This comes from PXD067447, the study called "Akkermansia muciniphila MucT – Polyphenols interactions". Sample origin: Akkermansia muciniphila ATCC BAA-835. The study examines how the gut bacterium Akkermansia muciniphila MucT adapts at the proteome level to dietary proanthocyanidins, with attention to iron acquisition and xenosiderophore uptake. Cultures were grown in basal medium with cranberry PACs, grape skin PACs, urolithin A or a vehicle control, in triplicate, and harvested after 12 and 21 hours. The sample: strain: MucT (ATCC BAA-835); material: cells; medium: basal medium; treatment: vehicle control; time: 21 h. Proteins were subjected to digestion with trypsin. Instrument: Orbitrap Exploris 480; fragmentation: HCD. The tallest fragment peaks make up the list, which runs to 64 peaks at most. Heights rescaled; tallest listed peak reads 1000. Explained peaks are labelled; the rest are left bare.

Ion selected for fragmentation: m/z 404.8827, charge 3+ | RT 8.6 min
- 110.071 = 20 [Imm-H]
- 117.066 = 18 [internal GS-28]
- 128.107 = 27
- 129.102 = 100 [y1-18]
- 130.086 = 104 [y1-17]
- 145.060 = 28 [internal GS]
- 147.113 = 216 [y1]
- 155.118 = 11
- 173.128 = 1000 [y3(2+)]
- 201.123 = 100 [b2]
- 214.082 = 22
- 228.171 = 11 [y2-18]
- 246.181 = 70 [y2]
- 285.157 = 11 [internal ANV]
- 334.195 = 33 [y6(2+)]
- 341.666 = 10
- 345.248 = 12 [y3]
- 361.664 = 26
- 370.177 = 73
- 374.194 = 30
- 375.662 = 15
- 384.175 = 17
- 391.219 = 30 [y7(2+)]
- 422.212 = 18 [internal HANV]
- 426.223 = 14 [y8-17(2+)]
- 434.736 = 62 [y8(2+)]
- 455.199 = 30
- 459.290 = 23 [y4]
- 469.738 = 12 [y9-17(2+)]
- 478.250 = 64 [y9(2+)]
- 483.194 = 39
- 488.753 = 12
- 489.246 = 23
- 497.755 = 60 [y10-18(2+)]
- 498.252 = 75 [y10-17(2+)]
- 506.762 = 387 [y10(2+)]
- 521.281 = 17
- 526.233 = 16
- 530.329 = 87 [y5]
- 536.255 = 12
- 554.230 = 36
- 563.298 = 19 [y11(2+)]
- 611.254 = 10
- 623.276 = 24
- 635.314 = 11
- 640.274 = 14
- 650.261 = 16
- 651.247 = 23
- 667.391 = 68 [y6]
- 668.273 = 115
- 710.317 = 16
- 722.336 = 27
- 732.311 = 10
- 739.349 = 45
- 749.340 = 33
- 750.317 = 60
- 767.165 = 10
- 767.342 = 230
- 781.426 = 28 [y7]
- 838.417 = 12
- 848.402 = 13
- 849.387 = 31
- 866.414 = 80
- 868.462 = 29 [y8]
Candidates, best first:
1. SLGSSNHANVVK | 0.99
PTMs: none
Calculated mass: 1211.6258 Da
Intensity explained: 69%
Bonds covered: 11 of 11
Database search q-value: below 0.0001
Protein: Small ribosomal subunit protein uS5 (rpsE, B2UQM7)
Organism: Akkermansia muciniphila
Stretches of unproven order: none